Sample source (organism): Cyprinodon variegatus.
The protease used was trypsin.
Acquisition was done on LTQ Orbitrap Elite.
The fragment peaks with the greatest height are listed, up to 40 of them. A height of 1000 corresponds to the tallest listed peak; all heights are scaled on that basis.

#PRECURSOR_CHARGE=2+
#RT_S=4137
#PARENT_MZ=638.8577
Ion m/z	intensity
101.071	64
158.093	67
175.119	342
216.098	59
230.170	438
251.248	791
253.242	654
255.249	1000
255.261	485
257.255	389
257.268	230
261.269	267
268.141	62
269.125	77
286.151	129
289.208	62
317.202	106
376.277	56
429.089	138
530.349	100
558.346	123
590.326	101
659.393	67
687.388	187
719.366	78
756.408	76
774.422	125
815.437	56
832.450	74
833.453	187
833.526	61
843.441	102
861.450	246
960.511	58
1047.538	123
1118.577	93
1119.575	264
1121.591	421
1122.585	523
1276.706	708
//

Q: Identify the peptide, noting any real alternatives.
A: [TMT6plex]-SQLESSLQR - very high

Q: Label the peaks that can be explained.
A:
101.071,imm(Q)
158.093,y1-NH3
175.119,y1
230.170,cleaved tag
286.151,y2-NH3
289.208,a1
317.202,b1
530.349,a3
558.346,b3
590.326,y5
659.393,a4
687.388,b4
719.366,y6
756.408,b5-H2O
774.422,b5
832.450,y7
833.453,a6
843.441,b6-H2O
861.450,b6
960.511,y8
1276.706,parent

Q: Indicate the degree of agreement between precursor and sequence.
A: From the calculated m/z, 638.8566, an error of +1.8 ppm follows.

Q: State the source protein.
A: Aldo-keto reductase family 7, member A3 (aflatoxin aldehyde reductase) (A0A3Q2GI98), residues 114 to 122.

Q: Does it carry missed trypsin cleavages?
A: Zero.

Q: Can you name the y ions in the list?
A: y1, y5, y6, y7 and y8.